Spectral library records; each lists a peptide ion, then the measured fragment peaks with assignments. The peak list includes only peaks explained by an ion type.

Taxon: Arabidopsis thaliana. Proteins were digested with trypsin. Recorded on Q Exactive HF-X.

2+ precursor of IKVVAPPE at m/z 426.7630
227.103 7 y2-H2O+
242.187 11 b2+
245.113 100 y2+
304.710 9 b6++
342.166 88 y3+
398.276 14 int(KVVA)
413.203 7 y4+
511.361 30 b5+
608.412 9 b6+
Probability correct: 90%

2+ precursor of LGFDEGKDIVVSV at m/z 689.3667
118.087 16 y1+
120.081 45 Imm-F
171.113 10 b2+
187.108 32 y2-H2O+
205.118 100 y2+
286.179 12 y3-H2O+
304.189 15 y3+
747.368 16 b7+
862.394 22 b8+
975.482 32 b9+
1074.547 37 b10+
Probability correct: 99%